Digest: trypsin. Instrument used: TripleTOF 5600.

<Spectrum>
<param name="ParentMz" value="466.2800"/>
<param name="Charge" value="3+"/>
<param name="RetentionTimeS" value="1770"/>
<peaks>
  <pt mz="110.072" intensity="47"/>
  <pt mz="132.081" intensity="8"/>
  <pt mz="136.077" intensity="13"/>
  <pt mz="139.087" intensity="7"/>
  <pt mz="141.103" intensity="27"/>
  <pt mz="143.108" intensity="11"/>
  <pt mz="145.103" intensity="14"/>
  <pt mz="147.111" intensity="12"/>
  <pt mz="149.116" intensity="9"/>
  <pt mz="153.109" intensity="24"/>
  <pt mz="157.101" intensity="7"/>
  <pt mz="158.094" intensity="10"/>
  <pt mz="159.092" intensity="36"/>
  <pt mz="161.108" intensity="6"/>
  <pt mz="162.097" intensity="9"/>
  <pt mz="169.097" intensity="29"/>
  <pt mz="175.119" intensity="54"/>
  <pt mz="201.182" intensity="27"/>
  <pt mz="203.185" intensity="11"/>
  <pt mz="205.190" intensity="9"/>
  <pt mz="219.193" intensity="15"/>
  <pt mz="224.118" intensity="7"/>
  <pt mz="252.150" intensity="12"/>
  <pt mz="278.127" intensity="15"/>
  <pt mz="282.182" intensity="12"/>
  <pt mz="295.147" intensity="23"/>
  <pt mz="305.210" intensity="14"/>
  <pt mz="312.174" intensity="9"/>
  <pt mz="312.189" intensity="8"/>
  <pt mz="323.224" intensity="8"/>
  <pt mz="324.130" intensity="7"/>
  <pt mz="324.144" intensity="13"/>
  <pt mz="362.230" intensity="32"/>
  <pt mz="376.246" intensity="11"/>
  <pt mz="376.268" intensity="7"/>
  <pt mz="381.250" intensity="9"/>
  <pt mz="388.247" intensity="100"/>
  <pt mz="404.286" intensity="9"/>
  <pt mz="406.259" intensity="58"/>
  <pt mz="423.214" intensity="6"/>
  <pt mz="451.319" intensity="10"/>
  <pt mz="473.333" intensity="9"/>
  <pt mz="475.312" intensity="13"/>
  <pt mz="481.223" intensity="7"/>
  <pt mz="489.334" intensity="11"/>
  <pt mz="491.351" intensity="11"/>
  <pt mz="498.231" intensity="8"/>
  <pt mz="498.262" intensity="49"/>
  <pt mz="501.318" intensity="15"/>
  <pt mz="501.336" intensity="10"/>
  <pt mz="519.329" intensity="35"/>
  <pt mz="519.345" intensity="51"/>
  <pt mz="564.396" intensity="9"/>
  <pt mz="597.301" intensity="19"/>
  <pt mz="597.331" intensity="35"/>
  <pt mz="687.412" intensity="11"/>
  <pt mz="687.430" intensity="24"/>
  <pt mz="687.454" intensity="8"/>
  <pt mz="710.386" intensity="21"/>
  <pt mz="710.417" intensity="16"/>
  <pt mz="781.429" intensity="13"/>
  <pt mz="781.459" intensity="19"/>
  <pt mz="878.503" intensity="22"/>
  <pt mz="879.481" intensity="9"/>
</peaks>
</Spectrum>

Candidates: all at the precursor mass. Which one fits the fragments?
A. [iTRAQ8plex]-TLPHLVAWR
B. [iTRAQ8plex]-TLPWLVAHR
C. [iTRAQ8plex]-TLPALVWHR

Candidate C.

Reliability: 99%
Labelled peaks: y1 (175.119), y2 (312.174), y3 (498.262), y4 (597.331), y5 (710.417), y6 (781.459), y7 (878.503), b1 (406.259), b2 (519.345), b4 (687.430), y1-NH3 (158.094), y2-NH3 (295.147), y3-NH3 (481.223), b2-H2O (501.336), a2 (491.351), int. PA-CO (141.103), int. PA (169.097), int. LPA (282.182), int. WH (324.144), int. PALV (381.250), int. VWH (423.214), imm H (110.072), imm W (159.092)